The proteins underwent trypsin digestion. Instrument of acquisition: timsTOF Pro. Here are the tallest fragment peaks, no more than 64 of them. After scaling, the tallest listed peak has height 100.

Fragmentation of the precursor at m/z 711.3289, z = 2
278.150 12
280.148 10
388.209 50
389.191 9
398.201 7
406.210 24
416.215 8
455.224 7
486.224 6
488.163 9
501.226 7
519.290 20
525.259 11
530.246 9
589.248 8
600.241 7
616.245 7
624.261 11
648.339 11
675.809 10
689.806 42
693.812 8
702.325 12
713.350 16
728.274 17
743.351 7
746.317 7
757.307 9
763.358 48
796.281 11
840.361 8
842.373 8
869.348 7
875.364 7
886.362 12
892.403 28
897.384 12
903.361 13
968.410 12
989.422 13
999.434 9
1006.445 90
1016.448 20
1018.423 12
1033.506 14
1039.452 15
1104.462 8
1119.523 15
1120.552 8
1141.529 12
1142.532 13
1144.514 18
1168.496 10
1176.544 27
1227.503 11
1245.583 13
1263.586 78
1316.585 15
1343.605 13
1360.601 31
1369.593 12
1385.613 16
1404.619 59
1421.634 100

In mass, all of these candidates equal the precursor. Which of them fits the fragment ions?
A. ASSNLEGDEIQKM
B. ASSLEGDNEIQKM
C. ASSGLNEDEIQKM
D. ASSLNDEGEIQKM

ASSGLNEDEIQKM, option C. In terms of matched b and y ions, the counts are 11 for A, 10 for B, 15 for C and 10 for D.

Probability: 99%
Identified fragments: 278.150 y_2; 389.191 y_3-NH3; 398.201 b_5-H2O; 406.210 y_3; 416.215 b_5; 488.163 internal NEDE; 519.290 y_4; 530.246 b_6; 648.339 y_5; 675.809 y_12^2+; 702.325 precursor-H2O^2+; 757.307 b_8-NH3; 763.358 y_6; 875.364 y_7-NH3; 892.403 y_7; 903.361 b_9; 989.422 y_8-NH3; 999.434 b_10-NH3; 1006.445 y_8; 1016.448 b_10; 1119.523 y_9; 1144.514 b_11; 1176.544 y_10; 1245.583 y_11-H2O; 1263.586 y_11